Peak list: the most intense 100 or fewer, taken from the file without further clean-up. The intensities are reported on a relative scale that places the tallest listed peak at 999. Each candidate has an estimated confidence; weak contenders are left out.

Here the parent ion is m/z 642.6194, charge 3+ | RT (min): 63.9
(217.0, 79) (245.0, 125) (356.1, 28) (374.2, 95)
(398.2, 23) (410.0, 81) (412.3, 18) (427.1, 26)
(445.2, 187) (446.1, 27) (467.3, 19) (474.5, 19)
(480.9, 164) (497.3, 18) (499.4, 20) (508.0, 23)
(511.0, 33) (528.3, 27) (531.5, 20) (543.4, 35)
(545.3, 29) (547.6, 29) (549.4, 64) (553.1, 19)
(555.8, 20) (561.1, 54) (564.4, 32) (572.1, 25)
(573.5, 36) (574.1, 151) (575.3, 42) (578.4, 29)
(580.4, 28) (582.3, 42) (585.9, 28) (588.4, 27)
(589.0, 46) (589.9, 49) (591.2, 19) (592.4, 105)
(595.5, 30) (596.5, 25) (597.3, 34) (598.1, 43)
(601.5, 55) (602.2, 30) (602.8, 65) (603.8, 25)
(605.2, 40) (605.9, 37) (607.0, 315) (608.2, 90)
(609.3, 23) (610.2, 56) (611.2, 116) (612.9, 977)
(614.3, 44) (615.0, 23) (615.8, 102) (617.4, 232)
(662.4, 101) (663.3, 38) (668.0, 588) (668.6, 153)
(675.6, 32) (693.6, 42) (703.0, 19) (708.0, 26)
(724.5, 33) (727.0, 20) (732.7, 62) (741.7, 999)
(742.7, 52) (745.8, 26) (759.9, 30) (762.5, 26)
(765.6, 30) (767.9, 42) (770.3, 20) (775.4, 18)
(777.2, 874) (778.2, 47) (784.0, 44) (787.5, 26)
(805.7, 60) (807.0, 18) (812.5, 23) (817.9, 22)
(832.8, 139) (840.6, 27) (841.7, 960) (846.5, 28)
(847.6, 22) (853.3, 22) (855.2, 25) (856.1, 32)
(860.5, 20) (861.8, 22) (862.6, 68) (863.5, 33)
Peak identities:
| m/z | ion |
|---|---|
| 662.4 | y5 |
| 410.0 | y6^2 +R |
| 480.9 | y8^2 +AA |
| 617.4 | y10^2 +SW |
| 668.0 | y11^2 +T |
| 741.7 | y12^2 +F |
| 777.2 | y13^2 +A |
| 841.7 | y14^2 +E |
| 245.0 | b2 +DE |
| 374.2 | b3 +E |
| 445.2 | b4 +A |
| 592.4 | b5 +F |
| 608.2 | y10-H2O^2 |
| 574.1 | y9^2 or b5-H2O |
| 446.1 | b4 iso1 |
| 663.3 | y5 iso1 |
Putative peptide: DEEAFTSWAARPC(cam)TER (99%)
Mods: carbamidomethylation on C13 | Calculated mass: 1924.8374 Da | Matched intensity: 53% | Bond coverage: 8 of 15 | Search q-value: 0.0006

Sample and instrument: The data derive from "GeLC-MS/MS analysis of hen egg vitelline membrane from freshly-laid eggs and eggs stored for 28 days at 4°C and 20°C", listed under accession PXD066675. Sampled organism(s): Gallus gallus. Sample conditions: strain: Lohmann Tradition laying hens; material: egg vitelline membrane; time: 28 days storage; treatment: storage at 20 °C. For digestion, trypsin was used. Acquired on LTQ Orbitrap Velos. Fragment masses are of low resolution, good to about 0.5 m/z.